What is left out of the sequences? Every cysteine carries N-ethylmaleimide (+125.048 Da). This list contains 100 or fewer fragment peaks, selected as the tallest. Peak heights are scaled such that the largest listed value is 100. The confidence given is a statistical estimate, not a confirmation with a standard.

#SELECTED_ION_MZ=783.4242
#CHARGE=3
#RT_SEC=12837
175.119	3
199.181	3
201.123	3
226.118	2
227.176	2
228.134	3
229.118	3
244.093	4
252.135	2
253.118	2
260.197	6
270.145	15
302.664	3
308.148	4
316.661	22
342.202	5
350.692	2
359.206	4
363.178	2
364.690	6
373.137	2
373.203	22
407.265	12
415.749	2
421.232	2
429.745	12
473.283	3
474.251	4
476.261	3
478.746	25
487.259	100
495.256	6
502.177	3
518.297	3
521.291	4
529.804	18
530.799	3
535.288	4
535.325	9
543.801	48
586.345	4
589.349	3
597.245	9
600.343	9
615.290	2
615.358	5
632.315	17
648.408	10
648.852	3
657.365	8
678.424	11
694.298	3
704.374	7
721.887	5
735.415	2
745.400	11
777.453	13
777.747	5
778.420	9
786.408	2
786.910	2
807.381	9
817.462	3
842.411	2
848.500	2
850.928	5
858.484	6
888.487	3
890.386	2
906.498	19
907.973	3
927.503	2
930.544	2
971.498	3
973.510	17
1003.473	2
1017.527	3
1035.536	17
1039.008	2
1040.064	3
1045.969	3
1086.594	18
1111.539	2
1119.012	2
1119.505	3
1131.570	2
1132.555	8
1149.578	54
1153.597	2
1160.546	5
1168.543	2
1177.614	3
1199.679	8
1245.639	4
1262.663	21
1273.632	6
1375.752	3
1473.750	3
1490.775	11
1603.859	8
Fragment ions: 199.181 (II-CO internal); 201.123 (ID-CO internal); 226.118 (PQ internal); 227.176 (II internal); 228.134 (IN internal); 229.118 (ID internal); 244.093 (NE internal); 252.135 (b2-H2O); 253.118 (b2-NH3); 260.197 (y2); 270.145 (b2); 308.148 (b5-NH3²⁺); 316.661 (b5²⁺); 342.202 (IID internal); 363.178 (PQH internal); 364.690 (b6-NH3²⁺); 373.137 (NEE internal); 373.203 (b6²⁺); 407.265 (y3); 421.232 (b7-NH3²⁺); 429.745 (b7²⁺); 476.261 (PQHI internal); 478.746 (b8-NH3²⁺); 487.259 (b8²⁺); 495.256 (b4); 502.177 (NEEE internal); 518.297 (y4-NH3); 535.288 (b9-NH3²⁺); 535.325 (y4); 543.801 (b9²⁺); 589.349 (PQHII internal); 600.343 (b10²⁺); 615.290 (b5-NH3); 632.315 (b5); 648.408 (y5); 648.852 (b11-NH3²⁺); 657.365 (b11²⁺); 704.374 (PQHIID internal); 721.887 (b12²⁺); 745.400 (b6); 777.453 (y6); 777.747 (parent-NH3³⁺); 786.408 (b13²⁺); 786.910 (b13²⁺ 13C); 842.411 (b14-NH3²⁺); 850.928 (b14²⁺); 858.484 (b7); 888.487 (y7-H2O); 906.498 (y7); 927.503 (y15²⁺); 971.498 (b16²⁺); 973.510 (b8); 1017.527 (y8-H2O); 1035.536 (y8); 1040.064 (y17²⁺); 1086.594 (b9); 1131.570 (y9-H2O); 1132.555 (y9-NH3); 1149.578 (y9); 1199.679 (b10); 1245.639 (y10-NH3); 1262.663 (y10); 1375.752 (y11); 1473.750 (y12-NH3); 1490.775 (y12); 1603.859 (y13)
Leading candidate: (+26)-KDPQHIIDIINEEELQFLK (high, 85%) or other (very low, 15%)
Mods: an acetaldehyde adduct on the N-terminus; Error: +3.6 ppm; Backbone bonds with an ion: 15 of 18; Observed mass: 2347.251 Da; Stretches of unproven order: K1-D2, P3-Q4, L18-K19

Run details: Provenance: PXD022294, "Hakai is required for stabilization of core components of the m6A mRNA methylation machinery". The sample analysed here came from Drosophila melanogaster. Sample details: strain: S2R+; material: cells; genotype: control knockdown (lacZ dsRNA). Proteins were subjected to digestion with trypsin. The mass spectrometer used was Q Exactive Plus, with HCD as the fragmentation method.